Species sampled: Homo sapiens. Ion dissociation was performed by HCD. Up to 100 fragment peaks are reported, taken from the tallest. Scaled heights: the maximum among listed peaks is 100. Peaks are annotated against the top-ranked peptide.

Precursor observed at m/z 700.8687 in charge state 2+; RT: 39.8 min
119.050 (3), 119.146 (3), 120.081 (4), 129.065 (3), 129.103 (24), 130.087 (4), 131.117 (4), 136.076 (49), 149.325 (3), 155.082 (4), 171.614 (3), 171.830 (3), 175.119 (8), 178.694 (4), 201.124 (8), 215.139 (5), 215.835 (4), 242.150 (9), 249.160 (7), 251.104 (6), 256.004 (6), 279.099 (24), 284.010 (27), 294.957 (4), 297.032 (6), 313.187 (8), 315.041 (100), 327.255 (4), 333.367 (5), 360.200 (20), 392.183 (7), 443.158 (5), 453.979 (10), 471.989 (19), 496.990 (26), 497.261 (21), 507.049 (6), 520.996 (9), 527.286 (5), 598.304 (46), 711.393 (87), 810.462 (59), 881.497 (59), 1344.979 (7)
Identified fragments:
- y6, 711.393
- y7, 810.462
- y8, 881.497
- immonium Y, 136.076
- y5, 598.304
- b2, 279.099
- y4, 497.261
- y3, 360.200
- internal LQ, 242.150
- internal LQA, 313.187
- y1, 175.119
- b3, 392.183
- a2, 251.104
- internal LT, 215.139
Potential peptides:
- YDLQAVLTHQGR (0.99)
Modified residues: none
Elemental formula: C61H97N19O19
Explained intensity: 56%
Backbone bonds with an ion: 9 of 11
Protein match: Ubiquitin carboxyl-terminal hydrolase 14 (USP14, P54578)
Observed mass: 1399.723 Da
Order taken from the database: Y1-D2, Q10-G11